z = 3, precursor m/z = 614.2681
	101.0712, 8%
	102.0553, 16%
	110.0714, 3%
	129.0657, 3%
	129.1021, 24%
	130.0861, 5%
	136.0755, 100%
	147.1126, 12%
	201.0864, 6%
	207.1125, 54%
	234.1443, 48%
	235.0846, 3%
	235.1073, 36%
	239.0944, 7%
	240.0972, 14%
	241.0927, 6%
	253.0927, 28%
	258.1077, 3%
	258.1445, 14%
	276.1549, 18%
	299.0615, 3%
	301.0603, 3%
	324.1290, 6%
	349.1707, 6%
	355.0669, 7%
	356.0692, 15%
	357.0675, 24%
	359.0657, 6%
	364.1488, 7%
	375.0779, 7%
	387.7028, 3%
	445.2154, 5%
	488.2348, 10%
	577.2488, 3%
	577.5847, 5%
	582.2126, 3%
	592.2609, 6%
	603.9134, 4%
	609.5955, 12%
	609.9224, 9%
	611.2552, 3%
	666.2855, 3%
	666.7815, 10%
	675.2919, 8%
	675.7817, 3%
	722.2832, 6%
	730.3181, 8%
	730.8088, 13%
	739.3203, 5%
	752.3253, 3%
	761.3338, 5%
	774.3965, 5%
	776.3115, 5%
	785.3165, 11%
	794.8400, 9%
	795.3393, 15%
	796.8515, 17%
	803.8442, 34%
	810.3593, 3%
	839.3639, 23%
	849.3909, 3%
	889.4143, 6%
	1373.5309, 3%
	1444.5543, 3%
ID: YAEQQNEEEKNEN(+0.98)SK, almost certain
PTMs: deamidation on N13; Chemical formula: C74H113N21O34; Calculated mass: 1839.7759 Da; Precursor error: +3.6 ppm; Share of listed intensity explained: 65%; Bonds covered: 9 of 14; Measured neutral mass: 1839.782 Da
Matched peaks: 147.1126 y1+; 234.1443 y2+; 349.1707 y3+; 592.2609 y5+; 849.3909 y7+; 675.2919 y11++; 739.3203 y12++; 803.8442 y13++; 839.3639 y14++; 235.1073 b2+; 364.1488 b3+; 129.1021 y1-H2O+; 130.0861 y1-NH3+; 666.2855 y11-H2O++; 666.7815 y11-NH3++; 730.3181 y12-H2O++; 730.8088 y12-NH3++; 794.8400 y13-H2O++; 207.1125 a2+; 201.0864 AE internal; 240.0972 EQ-H2O internal; 258.1077 EQ internal; 258.1445 EK internal; 101.0712 imm Q; 102.0553 imm E; 136.0755 imm Y; 795.3393 y13-H2O++ 13C

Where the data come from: The biological material was derived from Homo sapiens. Sample details: material: prostate tissue (FFPE radical prostatectomy); extract: whole cell protein extract, SAX fractionated; method: Super-SILAC spike-in reference, Q Exactive. enzyme=trypsin. The data were collected using HCD fragmentation.